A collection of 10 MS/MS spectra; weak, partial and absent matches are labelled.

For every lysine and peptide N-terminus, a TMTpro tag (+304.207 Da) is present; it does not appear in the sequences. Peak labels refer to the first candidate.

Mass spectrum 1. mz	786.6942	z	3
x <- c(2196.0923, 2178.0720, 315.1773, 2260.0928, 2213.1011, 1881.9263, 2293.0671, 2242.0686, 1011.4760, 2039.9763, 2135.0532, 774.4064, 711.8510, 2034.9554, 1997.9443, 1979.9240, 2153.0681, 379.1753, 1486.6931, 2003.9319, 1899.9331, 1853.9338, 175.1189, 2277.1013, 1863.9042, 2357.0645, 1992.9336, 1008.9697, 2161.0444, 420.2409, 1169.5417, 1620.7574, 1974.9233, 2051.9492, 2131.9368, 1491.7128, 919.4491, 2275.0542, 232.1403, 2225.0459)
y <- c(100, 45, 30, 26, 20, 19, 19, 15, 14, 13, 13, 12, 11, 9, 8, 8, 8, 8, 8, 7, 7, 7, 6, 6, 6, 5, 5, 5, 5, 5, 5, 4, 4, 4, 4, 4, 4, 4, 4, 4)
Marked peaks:
y1	175.1189
y2	232.1403
y3-CH4SO	315.1773
y3	379.1753
b1	420.2409
b4-H3PO4	774.4064
y9-CH4SO	919.4491
y11-CH4SO	1169.5417
y13	1486.6931
b14-H3PO4	1881.9263
Interpretation: DRES[Phospho]PRSYSSTLTDM[Oxidation]GR, moderate, 70% / DRESPRSYSS[Phospho]TLTDM[Oxidation]GR, very low, 5%
Precursor neutral mass: 2357.061 Da

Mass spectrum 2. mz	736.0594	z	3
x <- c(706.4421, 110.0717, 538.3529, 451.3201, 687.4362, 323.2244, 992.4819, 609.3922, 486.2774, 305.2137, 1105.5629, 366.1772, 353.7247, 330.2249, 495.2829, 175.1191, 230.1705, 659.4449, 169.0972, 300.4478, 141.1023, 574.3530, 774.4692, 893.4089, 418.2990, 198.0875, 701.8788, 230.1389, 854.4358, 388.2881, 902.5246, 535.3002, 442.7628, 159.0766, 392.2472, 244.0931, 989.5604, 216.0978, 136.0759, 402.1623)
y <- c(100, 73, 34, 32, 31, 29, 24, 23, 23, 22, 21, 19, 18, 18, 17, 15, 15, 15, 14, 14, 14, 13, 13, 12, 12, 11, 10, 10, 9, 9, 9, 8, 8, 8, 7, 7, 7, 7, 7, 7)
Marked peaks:
intact tag	305.2137
y4^2+	353.7247
b1	392.2472
int. SAEN	402.1623
y1	451.3201
y2	538.3529
b3-H3PO4	574.3530
y3	609.3922
b4-H3PO4	687.4362
y4	706.4421
b5-H3PO4	774.4692
b5-H2O	854.4358
b6-H3PO4	902.5246
b7-H3PO4	989.5604
Interpretation: SIS[Phospho]LSQSAENVPASK, high, 95%
Elemental formula: C79[13C]14H159N20[15N]4O34P
Protein's organism: Homo sapiens
Precursor neutral mass: 2205.156 Da

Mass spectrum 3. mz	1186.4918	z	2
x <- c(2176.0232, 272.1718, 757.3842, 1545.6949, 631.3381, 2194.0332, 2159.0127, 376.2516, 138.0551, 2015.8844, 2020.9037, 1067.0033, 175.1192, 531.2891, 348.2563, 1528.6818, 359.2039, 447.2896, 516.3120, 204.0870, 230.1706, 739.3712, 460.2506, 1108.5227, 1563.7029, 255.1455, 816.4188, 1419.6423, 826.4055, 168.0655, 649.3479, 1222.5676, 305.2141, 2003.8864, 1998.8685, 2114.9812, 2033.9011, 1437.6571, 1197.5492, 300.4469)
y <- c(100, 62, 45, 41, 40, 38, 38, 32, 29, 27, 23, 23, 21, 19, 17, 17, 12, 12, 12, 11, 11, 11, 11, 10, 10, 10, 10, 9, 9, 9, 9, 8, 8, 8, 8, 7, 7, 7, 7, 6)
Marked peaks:
y1	175.1192
y2-NH3	255.1455
y2	272.1718
intact tag	305.2141
a1	348.2563
y3	359.2039
b1	376.2516
b2	447.2896
y4	460.2506
b3-H3PO4	516.3120
y5	531.2891
b4-H3PO4	631.3381
y7-H2O	739.3712
y7	757.3842
b6-H3PO4	816.4188
y8-H3PO4	826.4055
b8-H3PO4	1108.5227
y11-H3PO4	1197.5492
b9-H3PO4	1222.5676
y14-H3PO4	1545.6949
Interpretation: AAS[Phospho]DGQYENQS[Phospho]PEATSPR, very high, 99%
Elemental formula: C85[13C]7H145N25[15N]2O42P2
Protein's organism: Homo sapiens
Precursor neutral mass: 2370.969 Da

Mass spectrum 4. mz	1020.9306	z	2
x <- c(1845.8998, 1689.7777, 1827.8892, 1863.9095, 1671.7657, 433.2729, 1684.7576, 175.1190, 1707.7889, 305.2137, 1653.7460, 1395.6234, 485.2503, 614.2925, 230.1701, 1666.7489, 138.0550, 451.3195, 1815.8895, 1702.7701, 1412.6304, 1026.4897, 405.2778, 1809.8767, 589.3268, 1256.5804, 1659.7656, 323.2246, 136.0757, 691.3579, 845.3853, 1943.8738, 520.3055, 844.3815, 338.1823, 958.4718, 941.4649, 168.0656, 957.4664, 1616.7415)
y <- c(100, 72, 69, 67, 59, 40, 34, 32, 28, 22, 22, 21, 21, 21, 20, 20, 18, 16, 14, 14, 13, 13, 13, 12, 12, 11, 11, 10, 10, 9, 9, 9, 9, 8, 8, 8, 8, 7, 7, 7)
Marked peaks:
Imm-Y	136.0757
y1	175.1190
intact tag	305.2137
y2	338.1823
a1	405.2778
b1	433.2729
y3	485.2503
b2	520.3055
b3-H3PO4	589.3268
y4	614.2925
y6	844.3815
y7	957.4664
y7 13C	958.4718
y8-H3PO4	1026.4897
y10-H3PO4	1256.5804
Interpretation: QSS[Phospho]TES[Phospho]ITEEFYR, high, 95%
Elemental formula: C75[13C]7H128N18[15N]2O36P2
Protein's organism: Homo sapiens
Precursor neutral mass: 2039.847 Da

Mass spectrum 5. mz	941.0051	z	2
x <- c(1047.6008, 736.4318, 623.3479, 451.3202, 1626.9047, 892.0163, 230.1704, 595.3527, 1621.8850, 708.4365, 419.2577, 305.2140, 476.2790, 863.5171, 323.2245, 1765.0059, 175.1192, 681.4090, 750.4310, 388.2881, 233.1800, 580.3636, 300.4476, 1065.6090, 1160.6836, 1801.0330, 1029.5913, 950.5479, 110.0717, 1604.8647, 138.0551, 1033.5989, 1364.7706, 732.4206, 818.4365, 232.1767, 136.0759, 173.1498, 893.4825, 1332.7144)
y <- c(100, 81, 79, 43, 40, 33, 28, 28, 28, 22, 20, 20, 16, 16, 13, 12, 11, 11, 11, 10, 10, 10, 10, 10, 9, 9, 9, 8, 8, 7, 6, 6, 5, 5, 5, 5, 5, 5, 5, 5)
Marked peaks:
intact tag	305.2140
b1	419.2577
y1	451.3202
b2	476.2790
y2	580.3636
a3	595.3527
b3	623.3479
y3	681.4090
a4	708.4365
b4	736.4318
y4-H3PO4	750.4310
y5-H3PO4	863.5171
p-H3PO4^2+	892.0163
y6-H3PO4	950.5479
b7	1033.5989
y7-H3PO4	1047.6008
y8-H3PO4	1160.6836
b10-H3PO4	1332.7144
y10-H3PO4	1364.7706
Interpretation: NGFLPSLS[Phospho]TEK, high, 95%
Elemental formula: C69[13C]14H136N15[15N]4O27P
Protein's organism: Homo sapiens
Precursor neutral mass: 1879.996 Da

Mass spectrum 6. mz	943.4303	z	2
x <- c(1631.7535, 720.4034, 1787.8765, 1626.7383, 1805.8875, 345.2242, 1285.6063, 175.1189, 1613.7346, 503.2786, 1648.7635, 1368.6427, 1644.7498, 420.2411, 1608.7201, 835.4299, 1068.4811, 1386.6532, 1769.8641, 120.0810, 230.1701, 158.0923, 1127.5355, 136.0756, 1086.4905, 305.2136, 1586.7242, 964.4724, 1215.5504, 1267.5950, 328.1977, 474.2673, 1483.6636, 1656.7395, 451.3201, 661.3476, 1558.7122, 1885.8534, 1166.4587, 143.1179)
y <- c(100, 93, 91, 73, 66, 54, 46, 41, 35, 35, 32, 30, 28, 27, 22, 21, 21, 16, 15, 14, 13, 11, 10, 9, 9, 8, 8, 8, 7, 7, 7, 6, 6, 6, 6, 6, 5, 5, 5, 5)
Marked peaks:
Imm-F	120.0810
Imm-Y	136.0756
y1-NH3	158.0923
y1	175.1189
intact tag	305.2136
y3-NH3	328.1977
y3	345.2242
b1	420.2411
y4	474.2673
b2-H3PO4	503.2786
b4-H3PO4	661.3476
y6	720.4034
y7	835.4299
y8	964.4724
b7-H3PO4	1068.4811
y9	1127.5355
b7	1166.4587
b8-H3PO4	1215.5504
y11-H2O	1267.5950
y11	1285.6063
y12-H3PO4	1368.6427
p	1885.8534
Interpretation: DT[Phospho]GTYEDFVEGLR, high, 95%
Elemental formula: C73[13C]7H122N17[15N]2O31P
Protein's organism: Homo sapiens
Precursor neutral mass: 1884.846 Da

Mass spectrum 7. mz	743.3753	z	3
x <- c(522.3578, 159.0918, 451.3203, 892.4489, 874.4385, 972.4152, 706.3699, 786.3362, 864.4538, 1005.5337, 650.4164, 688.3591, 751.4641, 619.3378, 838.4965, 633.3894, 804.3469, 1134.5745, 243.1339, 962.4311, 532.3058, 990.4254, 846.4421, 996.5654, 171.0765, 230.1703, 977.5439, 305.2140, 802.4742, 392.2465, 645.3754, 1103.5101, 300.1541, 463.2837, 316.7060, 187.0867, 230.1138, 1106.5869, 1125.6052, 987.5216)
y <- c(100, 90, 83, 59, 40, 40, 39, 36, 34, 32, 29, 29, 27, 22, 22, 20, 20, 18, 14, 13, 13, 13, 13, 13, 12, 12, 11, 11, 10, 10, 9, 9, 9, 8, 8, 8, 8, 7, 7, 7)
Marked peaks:
Imm-W	159.0918
int. TQ	230.1138
int. LE	243.1339
int. LEG	300.1541
intact tag	305.2140
b1	392.2465
y1	451.3203
b2	463.2837
y2	522.3578
b3-H3PO4	532.3058
b4-H3PO4	619.3378
y3-NH3	633.3894
y3	650.4164
b5-H3PO4	706.3699
y4	751.4641
b5-H2O	786.3362
b5	804.3469
y5	838.4965
b6-H3PO4	892.4489
a6	962.4311
b6-H2O	972.4152
b6	990.4254
y7	996.5654
b7-H3PO4	1005.5337
b7	1103.5101
y8	1125.6052
b8-H3PO4	1134.5745
Interpretation: SAS[Phospho]SSWLEGTSTQAK, high, 95%
Elemental formula: C80[13C]14H153N20[15N]4O35P
Protein's organism: Homo sapiens
Precursor neutral mass: 2227.104 Da

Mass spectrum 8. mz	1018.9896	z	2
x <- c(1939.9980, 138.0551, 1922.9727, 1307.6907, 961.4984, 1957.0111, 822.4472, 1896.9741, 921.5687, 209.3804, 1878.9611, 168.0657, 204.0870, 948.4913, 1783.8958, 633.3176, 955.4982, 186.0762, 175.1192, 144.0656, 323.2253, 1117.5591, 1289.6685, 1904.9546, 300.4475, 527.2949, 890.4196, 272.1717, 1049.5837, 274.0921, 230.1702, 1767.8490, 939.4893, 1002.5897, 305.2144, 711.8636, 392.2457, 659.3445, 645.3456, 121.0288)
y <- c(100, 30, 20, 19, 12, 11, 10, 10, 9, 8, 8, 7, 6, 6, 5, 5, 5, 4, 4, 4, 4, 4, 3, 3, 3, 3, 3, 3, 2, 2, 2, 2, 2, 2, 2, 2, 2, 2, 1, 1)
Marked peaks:
y1	175.1192
y2	272.1717
intact tag	305.2144
b1	392.2457
y5	527.2949
b4-H3PO4	633.3176
y8	822.4472
b7-H3PO4	890.4196
y10	1049.5837
b9-H3PO4	1117.5591
y13-NH3	1289.6685
Interpretation: SGS[Phospho]DAGEARPPTPASPR, high, 85% / S[Phospho]GSDAGEARPPTPASPR, very low, 5%
Elemental formula: C75[13C]7H135N24[15N]2O32P
Protein's organism: Homo sapiens
Precursor neutral mass: 2035.965 Da

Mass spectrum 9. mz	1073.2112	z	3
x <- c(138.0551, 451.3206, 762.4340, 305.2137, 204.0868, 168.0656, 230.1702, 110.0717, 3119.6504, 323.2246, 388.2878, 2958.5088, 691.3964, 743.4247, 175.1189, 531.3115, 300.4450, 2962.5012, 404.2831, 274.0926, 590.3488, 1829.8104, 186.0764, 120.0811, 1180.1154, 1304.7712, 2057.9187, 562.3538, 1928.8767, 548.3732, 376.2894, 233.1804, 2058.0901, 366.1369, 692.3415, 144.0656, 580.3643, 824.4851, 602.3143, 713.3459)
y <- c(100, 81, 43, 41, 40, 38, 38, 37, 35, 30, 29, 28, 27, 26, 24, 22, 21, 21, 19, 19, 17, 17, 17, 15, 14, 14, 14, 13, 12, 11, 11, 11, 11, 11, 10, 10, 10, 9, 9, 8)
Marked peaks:
Imm-F	120.0811
intact tag	305.2137
a1	376.2894
b1	404.2831
y1	451.3206
a3	562.3538
y2	580.3643
b3	590.3488
b4	691.3964
y3	743.4247
b5	762.4340
y5	1304.7712
Interpretation: VGETAPGFVYS[Phospho]EYEKEYEK, low, 50% / VGETAPGFVY[Phospho]SEYEKEYEK, very low, 25% / VGETAPGFVYSEY[Phospho]EKEYEK, very low, 10%
Protein's organism: Homo sapiens
Precursor neutral mass: 3216.612 Da

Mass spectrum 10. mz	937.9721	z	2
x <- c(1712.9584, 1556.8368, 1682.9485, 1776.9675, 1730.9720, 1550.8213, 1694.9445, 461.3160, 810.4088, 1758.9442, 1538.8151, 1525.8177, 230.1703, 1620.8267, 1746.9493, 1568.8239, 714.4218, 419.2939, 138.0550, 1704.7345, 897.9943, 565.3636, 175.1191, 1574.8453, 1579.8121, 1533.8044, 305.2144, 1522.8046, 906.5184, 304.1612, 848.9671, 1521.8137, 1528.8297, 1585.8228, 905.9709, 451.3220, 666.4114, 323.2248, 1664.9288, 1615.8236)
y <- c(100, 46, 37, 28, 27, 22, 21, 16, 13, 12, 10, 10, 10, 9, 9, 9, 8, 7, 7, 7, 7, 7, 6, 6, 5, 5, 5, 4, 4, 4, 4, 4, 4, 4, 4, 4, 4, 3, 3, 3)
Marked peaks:
intact tag	305.2144
y1	451.3220
b1	461.3160
y3	565.3636
y4	666.4114
b4-H3PO4	714.4218
p-CH4SO^2+	905.9709
Interpretation: RPSS[Phospho]M[Oxidation]YSTGGK, very low, 35% / RPSSM[Oxidation]YS[Phospho]TGGK, very low, 25% / RPS[Phospho]SM[Oxidation]YSTGGK, very low, 20% / RPSSM[Oxidation]Y[Phospho]STGGK, very low, 10%
Protein's organism: Homo sapiens
Precursor neutral mass: 1873.930 Da

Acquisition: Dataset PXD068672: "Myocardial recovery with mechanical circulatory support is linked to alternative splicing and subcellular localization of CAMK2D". organism=Homo sapiens. SP3 digestion with Lys-C/trypsin, serial TiO2 then Fe-NTA phosphopeptide enrichment, TMTpro labelling, high-pH reversed-phase fractionation into 12 fractions, nanoLC C18 on Q Exactive HF-X, MS2 by HCD. Proteins were cut into peptides with trypsin. Instrument of acquisition: Q Exactive HF-X. The peak lists were processed by MaxQuant, which moves fragments of known charge to their 1+ m/z.